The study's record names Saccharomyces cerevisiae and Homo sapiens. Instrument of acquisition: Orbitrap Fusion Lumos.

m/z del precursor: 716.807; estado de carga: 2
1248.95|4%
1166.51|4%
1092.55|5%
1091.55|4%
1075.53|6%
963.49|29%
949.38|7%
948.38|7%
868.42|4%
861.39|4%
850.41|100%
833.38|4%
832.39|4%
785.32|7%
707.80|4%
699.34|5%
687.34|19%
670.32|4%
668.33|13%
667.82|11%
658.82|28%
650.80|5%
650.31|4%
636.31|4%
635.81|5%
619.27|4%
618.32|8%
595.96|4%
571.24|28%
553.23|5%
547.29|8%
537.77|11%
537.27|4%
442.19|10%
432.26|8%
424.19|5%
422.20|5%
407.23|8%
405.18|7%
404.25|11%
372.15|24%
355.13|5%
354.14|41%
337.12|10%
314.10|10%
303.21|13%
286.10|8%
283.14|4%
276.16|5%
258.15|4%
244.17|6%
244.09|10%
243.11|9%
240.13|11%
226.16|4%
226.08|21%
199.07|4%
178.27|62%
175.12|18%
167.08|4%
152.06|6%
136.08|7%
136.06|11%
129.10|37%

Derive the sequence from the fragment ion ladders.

The precursor sits at m/z 716.807 with charge 2+, so the neutral mass is 1431.599 Da.

Reading the y ions from the C-terminus, with water plus a proton (19.018) as the start:
y1 175.12: +156.10 = R
y2 303.21: +128.09 = K
y3 432.26: +129.05 = E
y4 547.29: +115.03 = D
y5 618.32: +71.03 = A
y6 785.32: +167.00 = S(+79.97)
y7 948.38: +163.06 = Y
Last y ion to whole peptide (MH+): 484.23 = residues left unassigned

b ions, from the N-terminus, starting at a proton (1.007):
b2 244.09: +243.08 = a gap that could be D + Q, or E + N, or G + W
b3 372.15: +128.06 = Q

The complement of y 948.38 lies 113.08 from b 372.15: L/I

Result: (243.08 Da)QLYS(+79.97)ADEKR, incomplete where a mass is shown. Any L could be I.

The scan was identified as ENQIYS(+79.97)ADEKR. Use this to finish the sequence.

Gap 243.08 -> EN (243.086)
Calculated mass 1431.603 Da; observed 1431.599 Da.

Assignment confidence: confident
Ion assignments:
136.08 → immonium Y
175.12 → y1
226.08 → b2-H2O
240.13 → int. EK-H2O
243.11 → int. NQ
244.09 → b2
258.15 → int. EK
303.21 → y2
354.14 → b3-H2O
355.13 → b3-NH3
372.15 → b3
432.26 → y3
547.29 → y4
618.32 → y5
667.82 → parent-H3PO4^2
668.33 → parent-H3PO4^2 13C
687.34 → y6-H3PO4
707.80 → parent-H2O^2
785.32 → y6
850.41 → y7-H3PO4
948.38 → y7
949.38 → y7 13C
963.49 → y8-H3PO4
1091.55 → y9-H3PO4
1092.55 → y9-H3PO4 13C